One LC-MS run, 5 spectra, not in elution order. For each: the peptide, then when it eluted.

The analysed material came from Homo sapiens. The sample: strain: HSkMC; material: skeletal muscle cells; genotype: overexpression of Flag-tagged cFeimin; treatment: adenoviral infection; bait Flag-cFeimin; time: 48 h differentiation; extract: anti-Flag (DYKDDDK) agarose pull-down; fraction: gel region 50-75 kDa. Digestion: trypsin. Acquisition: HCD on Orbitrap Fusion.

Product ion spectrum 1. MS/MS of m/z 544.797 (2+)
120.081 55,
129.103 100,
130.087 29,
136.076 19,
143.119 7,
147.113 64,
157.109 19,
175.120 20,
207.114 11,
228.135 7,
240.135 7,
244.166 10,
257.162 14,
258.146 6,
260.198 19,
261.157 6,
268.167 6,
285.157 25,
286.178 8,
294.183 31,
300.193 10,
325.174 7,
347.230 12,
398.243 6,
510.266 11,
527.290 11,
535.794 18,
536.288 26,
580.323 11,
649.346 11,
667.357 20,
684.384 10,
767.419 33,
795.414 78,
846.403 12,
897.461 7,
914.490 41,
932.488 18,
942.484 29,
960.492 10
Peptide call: RPPTAGSQFK
Conf.: secure
Could also be: -
Peaks accounted for:
  120.081 imm(F)
  129.103 y1-H2O
  130.087 y1-NH3
  147.113 y1
  294.183 y2
  325.174 b7-H2O++
  535.794 p-H2O++
  536.288 p-NH3++
  580.323 b6
  649.346 b7-H2O
  667.357 b7
  767.419 a8
  795.414 b8
  914.490 a9
  932.488 y9
  942.484 b9
tR = 28.3 min

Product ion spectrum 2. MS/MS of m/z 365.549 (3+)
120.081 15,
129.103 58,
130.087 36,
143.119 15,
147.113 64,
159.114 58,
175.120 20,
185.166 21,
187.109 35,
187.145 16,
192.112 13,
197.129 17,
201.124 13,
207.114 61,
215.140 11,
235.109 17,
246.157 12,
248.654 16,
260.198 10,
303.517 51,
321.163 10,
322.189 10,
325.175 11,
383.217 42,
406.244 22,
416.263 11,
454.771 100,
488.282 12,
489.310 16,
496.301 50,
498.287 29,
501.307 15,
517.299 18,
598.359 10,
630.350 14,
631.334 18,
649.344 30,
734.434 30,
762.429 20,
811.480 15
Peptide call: VSPGRPPGSIK
Conf.: secure
Could also be: -
Peaks accounted for:
  129.103 y1-H2O
  130.087 y1-NH3
  147.113 y1
  159.114 a2
  187.109 b2
  260.198 y2
  303.517 y9+++
  406.244 y8++
  454.771 y9++
  498.287 y10++
  501.307 y5
  598.359 y6
  811.480 y8
tR = 30.7 min

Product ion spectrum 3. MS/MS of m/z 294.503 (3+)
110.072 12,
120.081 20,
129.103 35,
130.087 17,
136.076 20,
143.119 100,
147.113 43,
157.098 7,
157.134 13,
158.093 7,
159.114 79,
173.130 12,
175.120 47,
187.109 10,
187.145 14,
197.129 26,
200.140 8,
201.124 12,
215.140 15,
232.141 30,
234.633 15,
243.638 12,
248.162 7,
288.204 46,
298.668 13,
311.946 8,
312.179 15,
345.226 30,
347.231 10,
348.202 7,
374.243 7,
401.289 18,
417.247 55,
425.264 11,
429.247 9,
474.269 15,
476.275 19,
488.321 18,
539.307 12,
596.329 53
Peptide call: SVVGNLHR
Conf.: secure
Could also be: -
Peaks accounted for:
  110.072 imm(H)
  158.093 y1-NH3
  159.114 a2
  175.120 y1
  187.109 b2
  298.668 y5++
  312.179 y2
  348.202 y6++
  425.264 y3
  539.307 y4
  596.329 y5
tR = 31.3 min

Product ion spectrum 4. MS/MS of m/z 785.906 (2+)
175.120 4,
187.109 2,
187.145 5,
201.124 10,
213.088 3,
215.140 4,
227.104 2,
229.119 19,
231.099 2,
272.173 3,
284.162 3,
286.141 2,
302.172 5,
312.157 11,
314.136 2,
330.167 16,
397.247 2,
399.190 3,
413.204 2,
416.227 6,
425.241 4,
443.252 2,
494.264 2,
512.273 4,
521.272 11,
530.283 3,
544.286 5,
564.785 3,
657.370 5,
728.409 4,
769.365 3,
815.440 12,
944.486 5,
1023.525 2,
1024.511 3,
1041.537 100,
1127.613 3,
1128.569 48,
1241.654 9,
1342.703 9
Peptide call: VETLSPESALQGSPR
Conf.: secure
Could also be: -
Peaks accounted for:
  175.120 y1
  187.145 int. TL-CO
  201.124 a2
  213.088 int. ET-H2O
  215.140 int. TL
  227.104 int. PE
  229.119 b2
  231.099 int. ET
  272.173 y2
  302.172 a3
  312.157 b3-H2O
  314.136 int. SPE
  330.167 b3
  416.227 y4
  425.241 b4-H2O
  443.252 b4
  512.273 b5-H2O
  521.272 y10++
  530.283 b5
  544.286 y5
  564.785 y11++
  657.370 y6
  728.409 y7
  815.440 y8
  944.486 y9
  1023.525 y10-H2O
  1024.511 y10-NH3
  1041.537 y10
  1128.569 y11
  1241.654 y12
  1342.703 y13
tR = 49.2 min

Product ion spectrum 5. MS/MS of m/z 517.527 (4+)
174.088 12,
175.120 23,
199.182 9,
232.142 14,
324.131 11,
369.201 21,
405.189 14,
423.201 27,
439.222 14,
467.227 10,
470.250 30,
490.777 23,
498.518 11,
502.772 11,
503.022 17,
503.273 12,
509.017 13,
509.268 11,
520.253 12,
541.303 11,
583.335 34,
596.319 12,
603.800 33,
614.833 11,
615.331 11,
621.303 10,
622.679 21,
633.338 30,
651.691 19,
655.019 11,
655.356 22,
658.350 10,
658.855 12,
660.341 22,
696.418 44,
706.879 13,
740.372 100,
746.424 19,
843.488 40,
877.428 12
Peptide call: NSLRPSPSFTHFLLTHGR
Conf.: secure
Could also be: -
Peaks accounted for:
  174.088 a2
  175.120 y1
  232.142 y2
  369.201 y3
  470.250 y4
  490.777 y8++
  541.303 y9++
  583.335 y5
  614.833 y10++
  615.331 y10++ M+1
  622.679 y16+++
  651.691 y17+++
  655.356 b6
  658.350 y11++
  658.855 y11++ M+1
  696.418 y6
  706.879 y12++
  843.488 y7
tR = 54.5 min